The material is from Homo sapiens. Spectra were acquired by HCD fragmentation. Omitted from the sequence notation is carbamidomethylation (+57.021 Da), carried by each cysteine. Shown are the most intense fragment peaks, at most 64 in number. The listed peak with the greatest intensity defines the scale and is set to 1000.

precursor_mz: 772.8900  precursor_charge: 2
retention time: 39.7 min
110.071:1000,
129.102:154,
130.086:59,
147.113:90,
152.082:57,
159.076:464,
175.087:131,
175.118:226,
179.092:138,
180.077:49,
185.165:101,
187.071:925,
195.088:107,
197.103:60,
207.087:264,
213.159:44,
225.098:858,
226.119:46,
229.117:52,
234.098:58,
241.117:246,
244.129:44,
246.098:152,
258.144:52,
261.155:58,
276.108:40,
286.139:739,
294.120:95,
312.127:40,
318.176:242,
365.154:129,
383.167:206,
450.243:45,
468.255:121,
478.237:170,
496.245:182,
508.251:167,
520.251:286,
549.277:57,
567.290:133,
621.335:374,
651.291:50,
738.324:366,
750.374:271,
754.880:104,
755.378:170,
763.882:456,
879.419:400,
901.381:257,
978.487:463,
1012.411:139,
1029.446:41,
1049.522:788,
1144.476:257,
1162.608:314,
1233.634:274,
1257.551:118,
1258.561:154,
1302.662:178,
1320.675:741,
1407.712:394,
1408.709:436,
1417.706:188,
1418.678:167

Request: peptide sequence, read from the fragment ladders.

In neutral form, the 2+ precursor at m/z 772.8900 has a mass of 1543.765 Da.

Reading the y ions from the C-terminus, with water plus a proton (19.018) as the start:
y1 175.118: +156.100 = R
y(n) 508.251: +333.133 = maybe F + W, or M(+15.99) + W; order not shown
y(n) 621.335: +113.084 = L/I
y(n) 750.374: +129.039 = E
y(n) 879.419: +129.045 = E
y(n) 978.487: +99.068 = V
y(n) 1049.522: +71.035 = A
y(n) 1162.608: +113.086 = L/I
y(n) 1233.634: +71.026 = A
y(n) 1320.675: +87.041 = S
y(n) 1407.712: +87.037 = S
From the last y ion to the intact peptide (MH+): 137.06 = H

In the b series, reading runs from the N-terminus and begins at a proton (1.007):
b2 225.098: +224.091 = maybe H + S; order not shown
b3 312.127: +87.029 = S
b4 383.167: +71.040 = A
b5 496.245: +113.078 = L/I
b6 567.290: +71.045 = A

Result: HSSALAVEEL[gap 333.133]R, incomplete where a mass is shown. Mass does not tell L from I, so L stands for either.

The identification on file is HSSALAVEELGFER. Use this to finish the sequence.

Gap 333.133 -> GFE (333.132)
The whole peptide comes to 1543.763 Da, against 1543.765 measured.

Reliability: secure, 99%
Interpreted peaks: 175.118 y_1 | 508.251 y_4 | 621.335 y_5 | 750.374 y_6 | 879.419 y_7 | 978.487 y_8 | 1049.522 y_9 | 1162.608 y_10 | 1233.634 y_11 | 1320.675 y_12 | 1407.712 y_13 | 225.098 b_2 | 312.127 b_3 | 383.167 b_4 | 496.245 b_5 | 567.290 b_6 | 1302.662 y_12-18 | 207.087 b_2-18 | 294.120 b_3-18 | 365.154 b_4-18 | 478.237 b_5-18 | 549.277 b_6-18 | 197.103 a_2 | 468.255 a_5 | 763.882 precursor-18^2+ | 159.076 internal-SA | 229.117 internal-VE | 110.071 immonium H | 1408.709 y_13 isotope
Further peaks fit a co-eluting peptide: DAVLDQYSM(ox)WGNK, charge 2, m/z 771.84; its peaks: 147.113 y_1 | 187.071 b_2 | 261.155 y_2 | 286.139 b_3 | 318.176 y_3 | 651.291 y_5 | 738.324 y_6 | 901.381 y_7 | 1029.446 y_8 | 1144.476 y_9 | 1257.551 y_10